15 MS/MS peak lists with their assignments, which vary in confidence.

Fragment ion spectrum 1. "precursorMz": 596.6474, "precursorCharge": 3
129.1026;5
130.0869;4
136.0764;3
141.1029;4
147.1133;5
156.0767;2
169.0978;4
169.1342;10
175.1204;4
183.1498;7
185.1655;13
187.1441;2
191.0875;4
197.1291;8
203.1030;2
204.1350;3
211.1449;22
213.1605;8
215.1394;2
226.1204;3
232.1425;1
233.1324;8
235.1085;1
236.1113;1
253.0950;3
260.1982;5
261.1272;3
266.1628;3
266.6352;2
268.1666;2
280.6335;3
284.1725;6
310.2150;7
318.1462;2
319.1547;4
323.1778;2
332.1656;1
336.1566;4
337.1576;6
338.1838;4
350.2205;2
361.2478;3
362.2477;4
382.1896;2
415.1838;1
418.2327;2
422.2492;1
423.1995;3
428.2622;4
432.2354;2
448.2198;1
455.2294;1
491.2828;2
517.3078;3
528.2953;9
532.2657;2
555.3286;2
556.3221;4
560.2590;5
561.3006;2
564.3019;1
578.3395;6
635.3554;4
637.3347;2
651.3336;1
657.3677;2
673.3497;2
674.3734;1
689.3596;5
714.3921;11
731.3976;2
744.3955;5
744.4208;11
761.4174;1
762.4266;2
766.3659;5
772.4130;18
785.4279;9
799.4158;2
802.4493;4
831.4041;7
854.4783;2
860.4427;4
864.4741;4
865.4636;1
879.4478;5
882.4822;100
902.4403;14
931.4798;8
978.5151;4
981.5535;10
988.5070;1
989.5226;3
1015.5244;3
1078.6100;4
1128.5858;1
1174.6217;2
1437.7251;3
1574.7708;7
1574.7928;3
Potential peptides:
1) VLHDLGHIASSEPFHK at M+1 [very strong, 99%]
Elemental formula: C81H123N23O23 | Backbone bonds with an ion: 9 of 15 | Precursor neutral mass: 1786.920 Da (M+1 peak) | Order not shown by the fragments: V1-L2, D4-G6, S10-E12, P13-F14
Annotation: y1-18 129.10; y1-17 130.09; y1 147.11; a2 185.17; b2 213.16; y2-18 266.16; y2 284.17; b3 350.22; int PFH 382.19; int HDLG 423.20; y4 528.30; b6 635.36; a7 744.42; b7 772.41; y7 831.40; y8 902.44; y9 1015.52; y13 1437.73; y14 1574.77

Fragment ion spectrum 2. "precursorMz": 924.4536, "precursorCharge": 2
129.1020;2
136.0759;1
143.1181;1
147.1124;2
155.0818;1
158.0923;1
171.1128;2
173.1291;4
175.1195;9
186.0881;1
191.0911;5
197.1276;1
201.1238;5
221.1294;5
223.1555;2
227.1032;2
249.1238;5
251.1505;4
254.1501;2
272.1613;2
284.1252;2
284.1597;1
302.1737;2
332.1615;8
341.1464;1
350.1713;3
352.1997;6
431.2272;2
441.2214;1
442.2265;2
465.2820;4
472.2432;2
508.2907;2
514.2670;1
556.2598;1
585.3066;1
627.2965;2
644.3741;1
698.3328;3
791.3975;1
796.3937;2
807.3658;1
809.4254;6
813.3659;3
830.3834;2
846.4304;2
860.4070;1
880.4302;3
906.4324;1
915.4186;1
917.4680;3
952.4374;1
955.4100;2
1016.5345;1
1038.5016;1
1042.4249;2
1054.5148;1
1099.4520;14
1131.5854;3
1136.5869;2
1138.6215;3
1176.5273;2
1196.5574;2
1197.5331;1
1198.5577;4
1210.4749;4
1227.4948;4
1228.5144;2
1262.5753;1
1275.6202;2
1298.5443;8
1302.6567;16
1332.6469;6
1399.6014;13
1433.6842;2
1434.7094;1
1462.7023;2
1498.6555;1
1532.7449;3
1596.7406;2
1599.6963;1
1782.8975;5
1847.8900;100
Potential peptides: no confident match
Precursor neutral mass: 1846.893 Da

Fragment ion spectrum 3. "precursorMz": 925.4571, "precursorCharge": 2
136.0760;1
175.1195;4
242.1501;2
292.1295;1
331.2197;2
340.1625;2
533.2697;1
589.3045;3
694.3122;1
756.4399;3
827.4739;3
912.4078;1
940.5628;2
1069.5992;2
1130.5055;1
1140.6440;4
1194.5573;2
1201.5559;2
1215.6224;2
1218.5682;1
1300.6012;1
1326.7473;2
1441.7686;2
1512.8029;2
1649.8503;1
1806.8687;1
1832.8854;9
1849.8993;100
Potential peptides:
1) IGAYQVATEVNDEERR [strong, 90%]
Elemental formula: C77H124N24O29 | Precursor error: +1.6 ppm | Backbone bonds with an ion: 6 of 15 | Precursor neutral mass: 1848.900 Da | Order not shown by the fragments: I1-A3, Y4-Q5, A7-D12
Annotation: immonium Y 136.08; y1 175.12; b3 242.15; y2 331.22; b5 533.27; y4 589.30; y9-17 1130.51; y10 1218.57; y11-17 1300.60; precursor 1849.90

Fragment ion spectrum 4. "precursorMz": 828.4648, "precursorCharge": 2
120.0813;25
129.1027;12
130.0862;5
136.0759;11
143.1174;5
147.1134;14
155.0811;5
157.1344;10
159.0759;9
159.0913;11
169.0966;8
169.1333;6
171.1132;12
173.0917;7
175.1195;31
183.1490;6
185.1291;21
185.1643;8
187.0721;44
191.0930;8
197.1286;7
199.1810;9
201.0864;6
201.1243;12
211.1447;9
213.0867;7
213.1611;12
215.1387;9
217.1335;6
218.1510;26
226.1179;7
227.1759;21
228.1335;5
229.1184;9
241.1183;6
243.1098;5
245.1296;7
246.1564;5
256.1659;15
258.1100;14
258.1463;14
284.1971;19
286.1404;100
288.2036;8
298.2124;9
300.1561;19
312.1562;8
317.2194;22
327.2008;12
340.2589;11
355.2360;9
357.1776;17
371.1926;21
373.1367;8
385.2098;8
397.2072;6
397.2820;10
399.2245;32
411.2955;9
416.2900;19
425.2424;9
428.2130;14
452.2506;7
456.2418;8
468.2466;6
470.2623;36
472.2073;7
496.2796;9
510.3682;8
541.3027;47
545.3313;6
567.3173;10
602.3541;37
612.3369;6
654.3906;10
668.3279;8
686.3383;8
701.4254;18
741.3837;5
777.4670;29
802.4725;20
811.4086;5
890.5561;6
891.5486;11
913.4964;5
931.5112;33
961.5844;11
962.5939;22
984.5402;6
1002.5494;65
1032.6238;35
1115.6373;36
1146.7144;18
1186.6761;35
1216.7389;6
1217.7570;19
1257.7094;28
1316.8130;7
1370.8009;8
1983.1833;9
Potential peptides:
1) DAVLAALAETVGEVVAK [very strong, 99%]
Elemental formula: C73H126N18O25 | Precursor error: +0.5 ppm | Backbone bonds with an ion: 15 of 16 | Precursor neutral mass: 1654.915 Da | Order not shown by the fragments: D1-A2
Annotation: y1-18 129.10; y1-17 130.09; int AV-28 143.12; y1 147.11; int LA-28 157.13; a2 159.08; int AV 171.11; int AE-28 173.09; int LA 185.13; int VL-28 185.16; b2 187.07; int AE 201.09; y2-17 201.12; int VL 213.16; y2 218.15; int EV 229.12; int LAA 256.17; a3 258.15; int AVL 284.20; b3 286.14; y3 317.22; int AVLA 355.24; int ALAE 385.21; b4 399.22; y4 416.29; b5-18 452.25; b5 470.26; b6 541.30; y5 545.33; y6 602.35; b7 654.39; y7 701.43; y8 802.47; y9-18 913.50; y9 931.51; y10-18 984.54; y10 1002.55; y11 1115.64; y12 1186.68; y13 1257.71; y14 1370.80

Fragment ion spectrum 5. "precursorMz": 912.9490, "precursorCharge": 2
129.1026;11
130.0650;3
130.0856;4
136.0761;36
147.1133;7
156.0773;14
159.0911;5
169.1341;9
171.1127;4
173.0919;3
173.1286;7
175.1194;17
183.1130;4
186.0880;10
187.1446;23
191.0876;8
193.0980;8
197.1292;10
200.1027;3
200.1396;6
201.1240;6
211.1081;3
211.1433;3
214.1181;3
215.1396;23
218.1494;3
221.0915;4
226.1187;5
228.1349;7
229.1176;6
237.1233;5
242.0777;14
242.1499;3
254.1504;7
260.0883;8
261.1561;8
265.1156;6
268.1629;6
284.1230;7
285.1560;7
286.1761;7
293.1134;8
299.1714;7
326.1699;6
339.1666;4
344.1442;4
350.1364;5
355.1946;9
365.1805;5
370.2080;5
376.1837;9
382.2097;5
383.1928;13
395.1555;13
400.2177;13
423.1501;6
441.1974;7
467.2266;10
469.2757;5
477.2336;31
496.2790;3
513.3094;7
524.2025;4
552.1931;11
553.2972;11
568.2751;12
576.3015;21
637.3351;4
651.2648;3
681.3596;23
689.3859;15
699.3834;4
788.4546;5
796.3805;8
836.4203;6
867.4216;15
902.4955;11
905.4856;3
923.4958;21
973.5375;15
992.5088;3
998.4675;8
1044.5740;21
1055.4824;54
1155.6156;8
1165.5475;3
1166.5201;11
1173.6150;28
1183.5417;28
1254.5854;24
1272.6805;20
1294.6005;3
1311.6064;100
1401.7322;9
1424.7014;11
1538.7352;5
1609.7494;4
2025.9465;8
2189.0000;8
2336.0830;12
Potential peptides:
1) TLANLGAQGMADITYER at M+1 [very strong, 99%]
Elemental formula: C77H126N22O27S | Backbone bonds with an ion: 14 of 16 | Precursor neutral mass: 1823.883 Da (M+1 peak) | Order not shown by the fragments: T1-L2, Y15-E16
Annotation: immonium Y 136.08; int LG 171.11; y1 175.12; int AN 186.09; a2 187.14; b2-18 197.13; int AQ 200.10; int NL-28 200.14; int DI-28 201.12; b2 215.14; int NL 228.13; int DI 229.12; int LGA 242.15; b3-18 268.16; int NLG 285.16; b3 286.18; int YE 293.11; int LAN 299.17; int LGAQ 370.21; b4-18 382.21; b4-17 383.19; b4 400.22; y3 467.23; b5-17 496.28; b5 513.31; b6-17 553.30; y4 568.28; y5 681.36; y6 796.38; y7 867.42; y8 998.47; y9 1055.48; y10-18 1165.55; y10-17 1166.52; y10 1183.54; y11 1254.59; y12 1311.61; y13 1424.70; y14 1538.74; y15 1609.75

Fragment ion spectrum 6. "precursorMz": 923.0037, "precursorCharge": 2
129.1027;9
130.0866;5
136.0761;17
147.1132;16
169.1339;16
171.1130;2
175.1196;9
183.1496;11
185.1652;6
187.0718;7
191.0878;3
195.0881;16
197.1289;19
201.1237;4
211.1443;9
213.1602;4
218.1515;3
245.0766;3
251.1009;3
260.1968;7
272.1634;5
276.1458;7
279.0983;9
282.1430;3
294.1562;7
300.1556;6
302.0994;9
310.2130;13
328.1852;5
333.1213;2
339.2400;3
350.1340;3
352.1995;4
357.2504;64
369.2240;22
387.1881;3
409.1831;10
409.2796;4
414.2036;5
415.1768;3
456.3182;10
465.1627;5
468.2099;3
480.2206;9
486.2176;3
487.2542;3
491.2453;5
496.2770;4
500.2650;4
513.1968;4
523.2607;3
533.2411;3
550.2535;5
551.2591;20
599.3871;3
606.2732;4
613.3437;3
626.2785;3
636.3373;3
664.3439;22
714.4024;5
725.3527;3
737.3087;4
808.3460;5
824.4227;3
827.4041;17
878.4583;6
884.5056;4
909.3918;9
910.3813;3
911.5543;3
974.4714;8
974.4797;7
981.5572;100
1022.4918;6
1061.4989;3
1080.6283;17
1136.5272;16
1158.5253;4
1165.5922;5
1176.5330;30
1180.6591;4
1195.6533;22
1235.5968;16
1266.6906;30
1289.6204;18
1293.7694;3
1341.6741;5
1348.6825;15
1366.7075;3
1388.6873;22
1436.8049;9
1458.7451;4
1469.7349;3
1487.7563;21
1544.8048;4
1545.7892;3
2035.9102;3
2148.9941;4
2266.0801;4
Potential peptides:
1) HGVDAAIYFSDIVVPLK at M+1 [very strong, 99%]
Elemental formula: C87H134N20O24 | Backbone bonds with an ion: 15 of 16 | Precursor neutral mass: 1843.993 Da (M+1 peak) | Order not shown by the fragments: H1-G2
Annotation: y1-18 129.10; y1-17 130.09; immonium Y 136.08; y1 147.11; b2 195.09; y2 260.20; b3-18 276.15; b3 294.16; int VPL 310.21; int DIV 328.19; y3-18 339.24; int FSD 350.13; y3 357.25; b4 409.18; int IVVP 409.28; b8^2 414.20; y4 456.32; b5 480.22; int YFSD 513.20; a6 523.26; b6-18 533.24; b6 551.26; b7 664.34; b8 827.40; b9 974.47; b10 1061.50; b11-18 1158.53; b11 1176.53; y10 1180.66; b12 1289.62; b13 1388.69; b14-18 1469.73; b14 1487.76

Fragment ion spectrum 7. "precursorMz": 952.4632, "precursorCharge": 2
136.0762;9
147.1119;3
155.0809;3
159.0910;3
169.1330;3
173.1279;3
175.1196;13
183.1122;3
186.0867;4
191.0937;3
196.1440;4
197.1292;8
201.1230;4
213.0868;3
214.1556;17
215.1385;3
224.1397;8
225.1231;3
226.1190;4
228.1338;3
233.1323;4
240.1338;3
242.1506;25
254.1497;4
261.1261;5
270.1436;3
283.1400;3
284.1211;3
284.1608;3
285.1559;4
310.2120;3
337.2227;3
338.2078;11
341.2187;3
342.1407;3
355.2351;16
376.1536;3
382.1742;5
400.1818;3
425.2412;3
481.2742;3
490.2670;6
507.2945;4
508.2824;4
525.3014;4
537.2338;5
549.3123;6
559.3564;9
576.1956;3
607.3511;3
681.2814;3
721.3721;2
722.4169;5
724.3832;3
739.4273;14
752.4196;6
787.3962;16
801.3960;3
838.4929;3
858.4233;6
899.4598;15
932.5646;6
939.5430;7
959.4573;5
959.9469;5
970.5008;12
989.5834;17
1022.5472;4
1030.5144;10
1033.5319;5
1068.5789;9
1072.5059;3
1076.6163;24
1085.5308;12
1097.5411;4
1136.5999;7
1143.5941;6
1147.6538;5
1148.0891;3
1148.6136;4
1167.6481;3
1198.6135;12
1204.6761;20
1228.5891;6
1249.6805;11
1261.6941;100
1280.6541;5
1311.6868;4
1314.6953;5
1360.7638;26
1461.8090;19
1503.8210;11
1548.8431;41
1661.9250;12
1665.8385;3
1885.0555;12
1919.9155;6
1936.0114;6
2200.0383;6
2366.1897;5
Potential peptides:
1) M[+15.9949]LDESLLDAPEALAGADR at M+1 [moderate, 80%]
Precursor neutral mass: 1902.912 Da (M+1 peak)
Annotation: y1 175.12; b2-64 197.13; a2 233.13; b2 261.13; b3 376.15; y9 899.46; y10 970.50; y11 1085.53; y12 1198.61; y13 1311.69

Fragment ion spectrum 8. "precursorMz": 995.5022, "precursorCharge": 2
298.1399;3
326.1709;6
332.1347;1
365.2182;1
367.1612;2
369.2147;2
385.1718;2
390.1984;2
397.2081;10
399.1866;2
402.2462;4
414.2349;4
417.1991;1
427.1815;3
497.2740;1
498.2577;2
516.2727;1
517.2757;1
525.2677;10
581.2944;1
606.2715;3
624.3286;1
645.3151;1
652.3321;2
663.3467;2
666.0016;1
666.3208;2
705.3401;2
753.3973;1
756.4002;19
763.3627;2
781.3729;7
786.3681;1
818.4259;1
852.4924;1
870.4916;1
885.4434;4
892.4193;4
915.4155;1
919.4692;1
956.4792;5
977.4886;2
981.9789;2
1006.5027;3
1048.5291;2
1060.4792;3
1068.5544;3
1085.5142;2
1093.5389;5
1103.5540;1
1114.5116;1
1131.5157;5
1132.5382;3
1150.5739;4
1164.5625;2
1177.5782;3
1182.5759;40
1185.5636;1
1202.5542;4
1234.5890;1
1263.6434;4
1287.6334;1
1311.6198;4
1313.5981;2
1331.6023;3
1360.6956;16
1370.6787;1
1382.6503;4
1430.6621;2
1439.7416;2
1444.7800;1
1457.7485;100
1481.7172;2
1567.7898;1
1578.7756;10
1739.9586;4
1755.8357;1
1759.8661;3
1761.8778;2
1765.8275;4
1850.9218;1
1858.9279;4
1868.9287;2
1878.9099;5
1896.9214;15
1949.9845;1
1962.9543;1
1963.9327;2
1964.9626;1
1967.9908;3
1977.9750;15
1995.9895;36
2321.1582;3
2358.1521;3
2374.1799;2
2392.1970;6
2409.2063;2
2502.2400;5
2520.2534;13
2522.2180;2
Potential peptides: unknown
Precursor neutral mass: 1988.990 Da

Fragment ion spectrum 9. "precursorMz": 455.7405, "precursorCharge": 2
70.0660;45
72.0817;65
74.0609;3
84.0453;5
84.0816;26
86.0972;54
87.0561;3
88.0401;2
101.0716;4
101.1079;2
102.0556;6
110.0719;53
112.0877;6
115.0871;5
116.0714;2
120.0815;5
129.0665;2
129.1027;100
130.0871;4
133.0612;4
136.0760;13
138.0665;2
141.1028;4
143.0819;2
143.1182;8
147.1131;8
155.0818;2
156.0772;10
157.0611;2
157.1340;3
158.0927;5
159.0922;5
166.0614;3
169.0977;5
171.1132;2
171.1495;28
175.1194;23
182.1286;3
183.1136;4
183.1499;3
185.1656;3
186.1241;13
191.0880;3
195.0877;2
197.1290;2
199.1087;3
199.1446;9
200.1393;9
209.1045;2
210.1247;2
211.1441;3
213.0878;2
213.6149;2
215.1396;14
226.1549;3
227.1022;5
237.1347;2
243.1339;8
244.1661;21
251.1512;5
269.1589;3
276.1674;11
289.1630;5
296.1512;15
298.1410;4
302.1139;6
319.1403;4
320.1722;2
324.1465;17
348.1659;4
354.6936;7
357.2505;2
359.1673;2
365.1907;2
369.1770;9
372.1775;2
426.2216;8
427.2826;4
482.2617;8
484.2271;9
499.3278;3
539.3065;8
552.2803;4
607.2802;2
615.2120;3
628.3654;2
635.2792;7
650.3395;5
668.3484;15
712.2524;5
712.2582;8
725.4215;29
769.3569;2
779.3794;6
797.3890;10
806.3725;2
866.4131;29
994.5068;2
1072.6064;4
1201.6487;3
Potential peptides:
1) LEELHNR [strong, 90%]
Elemental formula: C38H63N13O13 | Precursor error: -0.4 ppm | Backbone bonds with an ion: 6 of 6 | Precursor neutral mass: 909.466 Da | Order not shown by the fragments: none
Annotation: immonium E-18 84.05; immonium L/I 86.10; immonium N 87.06; immonium E 102.06; immonium H 110.07; immonium R-17 112.09; y1-17 158.09; y1 175.12; a2 215.14; b2 243.13; y2 289.16; b3 372.18; y3 426.22; y4 539.31; y5-18 650.34; y5 668.35; y6-18 779.38; y6 797.39

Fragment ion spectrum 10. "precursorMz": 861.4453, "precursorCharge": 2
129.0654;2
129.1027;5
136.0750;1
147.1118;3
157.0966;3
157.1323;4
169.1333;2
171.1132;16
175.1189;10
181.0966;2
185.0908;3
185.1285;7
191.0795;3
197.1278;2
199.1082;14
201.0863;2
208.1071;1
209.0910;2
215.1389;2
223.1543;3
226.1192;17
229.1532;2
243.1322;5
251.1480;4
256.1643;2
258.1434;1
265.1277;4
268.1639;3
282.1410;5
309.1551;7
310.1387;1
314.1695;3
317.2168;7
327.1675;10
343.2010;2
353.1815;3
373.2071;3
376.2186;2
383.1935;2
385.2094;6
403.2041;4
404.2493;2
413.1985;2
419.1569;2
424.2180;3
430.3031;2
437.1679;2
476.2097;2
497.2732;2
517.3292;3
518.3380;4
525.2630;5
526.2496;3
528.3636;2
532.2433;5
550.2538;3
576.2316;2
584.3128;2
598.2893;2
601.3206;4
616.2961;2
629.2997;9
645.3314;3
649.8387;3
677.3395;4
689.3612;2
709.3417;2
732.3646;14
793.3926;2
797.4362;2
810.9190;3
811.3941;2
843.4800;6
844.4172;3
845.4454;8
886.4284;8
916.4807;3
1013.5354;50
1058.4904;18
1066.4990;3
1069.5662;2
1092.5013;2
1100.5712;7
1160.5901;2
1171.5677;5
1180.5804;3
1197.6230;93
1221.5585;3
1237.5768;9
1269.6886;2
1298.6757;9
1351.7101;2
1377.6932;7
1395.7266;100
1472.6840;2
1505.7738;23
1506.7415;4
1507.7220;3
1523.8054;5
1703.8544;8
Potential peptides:
1) ALEAVGDTTSVSVDGTAK at M+1 [weak, 40%]
Precursor neutral mass: 1720.876 Da (M+1 peak)
Annotation: y1-18 129.10; y1 147.11; a2 157.13; b2 185.13; b3 314.17; y4 376.22; b4 385.21; y7 677.34; y9-18 845.45; y12 1180.58; y13 1237.58

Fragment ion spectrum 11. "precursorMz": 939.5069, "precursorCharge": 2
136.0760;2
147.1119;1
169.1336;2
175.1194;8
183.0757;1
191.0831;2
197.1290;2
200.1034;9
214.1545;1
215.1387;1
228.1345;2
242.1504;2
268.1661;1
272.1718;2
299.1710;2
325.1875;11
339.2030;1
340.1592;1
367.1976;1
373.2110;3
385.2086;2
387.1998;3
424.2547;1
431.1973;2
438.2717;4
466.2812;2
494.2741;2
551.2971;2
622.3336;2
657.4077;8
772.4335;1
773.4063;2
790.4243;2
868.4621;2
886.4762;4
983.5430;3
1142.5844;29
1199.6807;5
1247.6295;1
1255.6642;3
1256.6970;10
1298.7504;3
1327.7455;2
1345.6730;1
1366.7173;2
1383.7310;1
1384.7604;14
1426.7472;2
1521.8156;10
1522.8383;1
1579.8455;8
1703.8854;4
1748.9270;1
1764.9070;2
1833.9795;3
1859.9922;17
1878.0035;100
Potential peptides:
1) AQVPVQLPDGTN[+0.9840]GVQVVR [strong, 90%]
Elemental formula: C81H136N24O27 | Precursor error: -0.8 ppm | Backbone bonds with an ion: 8 of 17 | Precursor neutral mass: 1876.999 Da | Order not shown by the fragments: A1-Q2, P4-V5, P8-T11, G13-V17
Annotation: y1 175.12; b2-17 183.08; b2 200.10; b3 299.17; int QVP 325.19; int QLP 339.20; int QVPV 424.25; int PVQL 438.27; y6 657.41; y7 772.43; y15^2 790.42; y11 1142.58; y12 1255.66; y13-17 1366.72; y13 1383.73; y15 1579.85; b17 1703.89; precursor 1878.00
Further peaks fit a co-eluting peptide: ALTAHGAGPETFVAVALPR, 2+, precursor 939.52. Ions: y2 272.17; b5 494.27; b6 551.30; b7 622.33; y11 1199.68; y12 1256.70; y13 1327.75; y14 1384.76; y15 1521.82

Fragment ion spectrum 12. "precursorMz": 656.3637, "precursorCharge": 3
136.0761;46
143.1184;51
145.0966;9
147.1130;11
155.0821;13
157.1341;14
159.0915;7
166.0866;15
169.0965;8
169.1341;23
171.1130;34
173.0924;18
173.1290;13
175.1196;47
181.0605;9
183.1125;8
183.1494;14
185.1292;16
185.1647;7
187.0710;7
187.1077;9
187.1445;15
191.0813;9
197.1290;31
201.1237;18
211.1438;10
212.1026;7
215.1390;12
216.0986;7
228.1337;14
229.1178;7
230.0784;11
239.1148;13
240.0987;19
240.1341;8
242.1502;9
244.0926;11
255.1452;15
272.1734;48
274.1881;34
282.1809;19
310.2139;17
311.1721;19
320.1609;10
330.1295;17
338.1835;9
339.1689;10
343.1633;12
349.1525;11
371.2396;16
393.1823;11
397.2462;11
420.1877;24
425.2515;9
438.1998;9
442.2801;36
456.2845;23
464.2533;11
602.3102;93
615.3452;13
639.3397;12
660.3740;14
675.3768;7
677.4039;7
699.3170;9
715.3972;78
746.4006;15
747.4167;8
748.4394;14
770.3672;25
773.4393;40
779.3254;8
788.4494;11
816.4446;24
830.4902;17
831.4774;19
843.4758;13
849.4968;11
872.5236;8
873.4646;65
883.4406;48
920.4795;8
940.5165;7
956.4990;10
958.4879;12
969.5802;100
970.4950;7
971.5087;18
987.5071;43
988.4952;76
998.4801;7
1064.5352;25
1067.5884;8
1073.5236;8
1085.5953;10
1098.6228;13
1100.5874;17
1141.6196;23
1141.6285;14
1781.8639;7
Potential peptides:
1) QQVKPLATLN[+0.9840]GTLC[+57.0215]AVPR [strong, 85%]
Elemental formula: C85H147N25O26S | Precursor error: +1.2 ppm | Backbone bonds with an ion: 9 of 17 | Precursor neutral mass: 1966.069 Da | Order not shown by the fragments: Q1-L9
Annotation: y1 175.12; b2-18 239.11; b2-17 240.10; y2-17 255.15; y2 272.17; int PLA 282.18; b3-18 338.18; b3-17 339.17; y3 371.24; y4-17 425.25; y4 442.28; y5 602.31; b6-17 677.40; y6 715.40; b7-17 748.44; y7 816.44; y8 873.46; y9 988.50

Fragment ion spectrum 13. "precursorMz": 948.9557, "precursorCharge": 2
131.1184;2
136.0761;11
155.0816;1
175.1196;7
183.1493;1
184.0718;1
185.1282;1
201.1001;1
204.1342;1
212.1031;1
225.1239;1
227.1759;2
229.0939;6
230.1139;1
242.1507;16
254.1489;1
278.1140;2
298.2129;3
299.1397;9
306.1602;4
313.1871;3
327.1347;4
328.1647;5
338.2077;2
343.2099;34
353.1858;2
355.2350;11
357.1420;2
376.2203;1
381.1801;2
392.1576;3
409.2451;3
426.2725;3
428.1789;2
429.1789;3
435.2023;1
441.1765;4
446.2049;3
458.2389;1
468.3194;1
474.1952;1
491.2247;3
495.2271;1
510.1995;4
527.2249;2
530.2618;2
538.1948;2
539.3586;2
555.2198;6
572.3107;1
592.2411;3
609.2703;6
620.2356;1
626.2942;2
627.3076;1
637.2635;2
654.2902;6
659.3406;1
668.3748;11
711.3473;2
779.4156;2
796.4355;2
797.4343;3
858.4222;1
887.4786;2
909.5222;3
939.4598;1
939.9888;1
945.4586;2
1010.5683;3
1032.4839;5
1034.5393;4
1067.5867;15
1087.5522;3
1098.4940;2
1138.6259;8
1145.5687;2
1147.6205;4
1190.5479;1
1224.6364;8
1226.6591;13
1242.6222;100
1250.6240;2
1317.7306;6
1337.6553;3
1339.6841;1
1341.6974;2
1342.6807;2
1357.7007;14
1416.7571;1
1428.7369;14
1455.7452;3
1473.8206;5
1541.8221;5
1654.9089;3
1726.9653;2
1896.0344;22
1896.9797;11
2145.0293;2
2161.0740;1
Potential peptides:
1) YYNNVPISSFYLEMR at M+1 [very strong, 99%]
Elemental formula: C88H126N20O25S | Backbone bonds with an ion: 12 of 14 | Precursor neutral mass: 1895.897 Da (M+1 peak) | Order not shown by the fragments: Y11-L12
Annotation: immonium Y 136.08; y1 175.12; a2 299.14; y2 306.16; b2 327.13; int NNV 328.16; int YNN 392.16; y3 435.20; b3 441.18; int YNNV 491.22; a4 527.22; b4-17 538.19; b4 555.22; a5 626.29; b5-17 637.26; b5 654.29; y5 711.35; y6 858.42; precursor-18^2 939.46; y7 945.46; y8 1032.48; y9 1145.57; y10 1242.62; y11 1341.70; y12 1455.75

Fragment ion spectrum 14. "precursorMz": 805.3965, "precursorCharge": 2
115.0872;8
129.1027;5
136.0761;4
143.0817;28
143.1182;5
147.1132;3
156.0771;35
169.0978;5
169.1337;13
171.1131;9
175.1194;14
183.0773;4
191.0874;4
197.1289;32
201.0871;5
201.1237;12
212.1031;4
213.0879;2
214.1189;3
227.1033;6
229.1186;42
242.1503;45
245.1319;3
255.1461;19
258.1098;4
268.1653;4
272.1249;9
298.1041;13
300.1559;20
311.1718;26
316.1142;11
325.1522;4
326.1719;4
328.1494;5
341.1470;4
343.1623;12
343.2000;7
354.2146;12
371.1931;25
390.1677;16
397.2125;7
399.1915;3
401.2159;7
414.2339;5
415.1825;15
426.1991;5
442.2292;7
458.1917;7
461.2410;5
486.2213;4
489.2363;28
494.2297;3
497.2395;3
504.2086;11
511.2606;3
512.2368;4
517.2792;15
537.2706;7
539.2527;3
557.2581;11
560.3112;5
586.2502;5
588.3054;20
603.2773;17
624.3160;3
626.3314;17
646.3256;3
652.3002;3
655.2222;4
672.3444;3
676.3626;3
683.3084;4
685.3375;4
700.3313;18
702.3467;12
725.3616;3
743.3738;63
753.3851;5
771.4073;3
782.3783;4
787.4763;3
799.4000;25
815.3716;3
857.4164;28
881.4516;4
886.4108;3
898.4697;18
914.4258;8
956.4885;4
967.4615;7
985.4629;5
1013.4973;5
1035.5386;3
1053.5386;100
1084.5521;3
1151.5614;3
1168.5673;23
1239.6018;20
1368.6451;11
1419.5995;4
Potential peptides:
1) AAVEADPVNPEYVVH [very strong, 99%]
Elemental formula: C72H108N18O24 | Precursor error: +0.0 ppm | Backbone bonds with an ion: 13 of 14 | Precursor neutral mass: 1608.778 Da | Order not shown by the fragments: none
Annotation: a2 115.09; immonium Y 136.08; b2 143.08; int AV-28 143.12; y1 156.08; int PV-28 169.13; int AV 171.11; int EA-18 183.08; int PV 197.13; int EA 201.09; int VE-28 201.12; int NP 212.10; int DP 213.09; int VN 214.12; int PE 227.10; int VE 229.12; b3 242.15; y2 255.15; int EAD-18 298.10; int AVE 300.16; int PVN 311.17; int EAD 316.11; int NPE 341.15; a4 343.20; y3 354.21; b4 371.19; int PEY 390.17; a5 414.23; int VEAD 415.18; int DPVN 426.20; b5 442.23; int PEYV 489.24; int NPEY 504.21; y4 517.28; int PVNPE 537.27; b6-18 539.25; b6 557.26; int PEYVV 588.31; y5 646.33; int PVNPEY 700.33; y6-18 725.36; y6 743.37; b8 753.39; y7 857.42; y8 956.49; y9 1053.54; y10 1168.57; y11 1239.60; y12 1368.65

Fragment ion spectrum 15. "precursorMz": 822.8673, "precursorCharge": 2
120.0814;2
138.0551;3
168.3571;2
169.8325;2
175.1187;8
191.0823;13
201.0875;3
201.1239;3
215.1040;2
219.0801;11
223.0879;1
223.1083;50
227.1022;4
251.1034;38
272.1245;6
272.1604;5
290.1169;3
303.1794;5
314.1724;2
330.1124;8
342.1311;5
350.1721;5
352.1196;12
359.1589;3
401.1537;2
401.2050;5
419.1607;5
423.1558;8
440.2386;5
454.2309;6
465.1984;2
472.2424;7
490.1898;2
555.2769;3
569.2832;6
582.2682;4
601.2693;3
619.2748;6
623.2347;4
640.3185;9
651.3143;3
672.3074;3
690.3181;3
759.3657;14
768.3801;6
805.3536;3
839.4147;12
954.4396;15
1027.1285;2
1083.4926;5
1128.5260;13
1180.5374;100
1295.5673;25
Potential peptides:
1) SYVDPEDAQAEHQR [very strong, 99%]
Elemental formula: C68H101N21O27 | Precursor error: +1.5 ppm | Backbone bonds with an ion: 12 of 13 | Precursor neutral mass: 1643.720 Da | Order not shown by the fragments: S1-Y2
Annotation: y1 175.12; int AE 201.09; int VD 215.10; a2 223.11; int PE 227.10; b2 251.10; y2 303.18; int DPE 342.13; b3 350.17; y3 440.24; b4 465.20; y4 569.28; y5 640.32; y6 768.38; y7 839.41; y8 954.44; y9 1083.49; y10 1180.54; y11 1295.57

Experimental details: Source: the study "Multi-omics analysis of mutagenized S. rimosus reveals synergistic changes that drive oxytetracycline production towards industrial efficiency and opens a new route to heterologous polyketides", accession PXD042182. Species of origin: Streptomyces rimosus subsp. rimosus. Protease for the digest: trypsin. Instrument used: Q Exactive HF. The peak lists were processed by MaxQuant, which moves fragments of known charge to their 1+ m/z.